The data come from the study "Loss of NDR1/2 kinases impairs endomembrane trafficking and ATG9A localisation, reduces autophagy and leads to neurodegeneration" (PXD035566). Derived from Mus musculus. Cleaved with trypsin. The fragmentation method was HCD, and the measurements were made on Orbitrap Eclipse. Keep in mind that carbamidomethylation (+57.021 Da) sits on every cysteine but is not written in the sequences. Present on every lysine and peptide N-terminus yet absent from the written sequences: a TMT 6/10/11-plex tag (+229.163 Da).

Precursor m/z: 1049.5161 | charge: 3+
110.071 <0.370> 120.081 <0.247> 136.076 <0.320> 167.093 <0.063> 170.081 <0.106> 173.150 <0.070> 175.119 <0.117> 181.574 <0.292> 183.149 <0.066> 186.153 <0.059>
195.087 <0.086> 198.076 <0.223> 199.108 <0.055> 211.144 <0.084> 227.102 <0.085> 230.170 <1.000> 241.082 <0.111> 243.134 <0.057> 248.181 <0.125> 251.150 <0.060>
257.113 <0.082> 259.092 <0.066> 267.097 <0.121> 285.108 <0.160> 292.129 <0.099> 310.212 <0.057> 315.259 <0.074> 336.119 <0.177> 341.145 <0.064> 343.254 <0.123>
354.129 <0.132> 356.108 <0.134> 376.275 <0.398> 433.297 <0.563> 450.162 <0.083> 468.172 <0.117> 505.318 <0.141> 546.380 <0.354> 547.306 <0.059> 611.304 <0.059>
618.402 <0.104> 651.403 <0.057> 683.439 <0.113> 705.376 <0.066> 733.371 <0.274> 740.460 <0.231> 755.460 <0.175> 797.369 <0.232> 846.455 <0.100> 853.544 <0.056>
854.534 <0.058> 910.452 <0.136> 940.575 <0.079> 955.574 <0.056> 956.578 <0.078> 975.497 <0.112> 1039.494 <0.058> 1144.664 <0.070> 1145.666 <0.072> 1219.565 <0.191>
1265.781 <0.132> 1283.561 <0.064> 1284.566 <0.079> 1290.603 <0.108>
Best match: M[Oxidation]SFGEIEEDAYQEDLGFSLGHLGK 99%
Elemental formula: C134[13C]8H214N30[15N]2O46S | Theoretical neutral mass: 3145.5320 Da | Precursor mass error: -1.7 ppm | Share of listed intensity explained: 58% | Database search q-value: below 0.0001 | Order taken from the database: M1-F3, G4-E5, E8-D9, A10-L15, G16-F17
Peak assignments:
110.071 → imm. H
120.081 → imm. F
136.076 → imm. Y
230.170 → tag ion
292.129 → internal SFG
376.275 → y1
433.297 → y2
546.380 → y3
547.306 → b3-CH4SO
611.304 → b3
683.439 → y4
733.371 → b5-CH4SO
740.460 → y5
797.369 → b5
846.455 → b6-CH4SO
853.544 → y6
910.452 → b6
940.575 → y7
975.497 → b7-CH4SO
1039.494 → b7
1144.664 → y9
1145.666 → y9 M+1
1219.565 → b9-CH4SO
1283.561 → b9
1284.566 → b9 M+1
1290.603 → b10-CH4SO